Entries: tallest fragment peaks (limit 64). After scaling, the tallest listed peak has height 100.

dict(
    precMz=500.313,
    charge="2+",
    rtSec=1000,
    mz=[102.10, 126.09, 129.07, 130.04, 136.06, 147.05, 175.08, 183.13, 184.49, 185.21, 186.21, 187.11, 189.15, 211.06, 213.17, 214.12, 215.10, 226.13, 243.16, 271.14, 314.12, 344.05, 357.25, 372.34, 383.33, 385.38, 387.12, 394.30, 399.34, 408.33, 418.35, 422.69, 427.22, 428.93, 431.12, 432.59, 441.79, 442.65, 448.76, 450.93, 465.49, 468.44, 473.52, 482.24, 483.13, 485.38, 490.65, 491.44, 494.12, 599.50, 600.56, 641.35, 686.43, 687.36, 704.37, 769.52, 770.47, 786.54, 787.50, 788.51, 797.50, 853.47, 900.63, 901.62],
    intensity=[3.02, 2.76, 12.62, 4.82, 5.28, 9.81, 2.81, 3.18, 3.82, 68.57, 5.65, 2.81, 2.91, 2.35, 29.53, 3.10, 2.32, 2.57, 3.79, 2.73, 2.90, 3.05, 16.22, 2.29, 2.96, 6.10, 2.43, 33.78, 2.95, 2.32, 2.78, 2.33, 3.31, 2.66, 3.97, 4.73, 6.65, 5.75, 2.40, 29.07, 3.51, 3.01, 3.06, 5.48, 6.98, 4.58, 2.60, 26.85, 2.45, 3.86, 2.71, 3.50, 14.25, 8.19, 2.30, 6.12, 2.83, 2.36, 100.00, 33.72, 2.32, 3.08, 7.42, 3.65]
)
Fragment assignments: y(7) = 787.50, a(2) = 185.21, y(7) 2+ = 394.30, y(7) 13C = 788.51, b(2) = 213.17, y(8) 2+ = 450.93, prec-H2O 2+ = 491.44, y(3) = 357.25, y(6) = 686.43, y(1)-H2O = 129.07, y(1) = 147.05, y(6) 13C = 687.36, y(8) = 900.63, y(7)-H2O = 769.52, y(4) = 485.38, y(5) = 599.50, y(8) 13C = 901.62, b(8) = 853.47, b(4)-H2O = 383.33, b(3) = 314.12
Candidates:
1. VLTSNKPLK (99%)
Chemical formula: C45H82N12O13 | Theoretical neutral mass: 998.6124 Da | Intensity explained: 73% | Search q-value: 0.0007 | Protein: SLH domain-containing protein (Ccel_3398, B8I1Q1) | Residues whose order the peaks leave open: P7-L8

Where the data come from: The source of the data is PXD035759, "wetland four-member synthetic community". A four-species synthetic wetland community (cellulolytic fermenter, sulfate reducer, hydrogenotrophic and acetoclastic methanogens) was grown on cellulose for 7 days, with or without daily sulfate addition, to study cross-feeding and the response to sulfate intrusion. Digestion of the proteins employed trypsin. Tandem mass spectra were obtained on LTQ Orbitrap Elite by means of HCD fragmentation. Fragment tolerance: 0.5 m/z.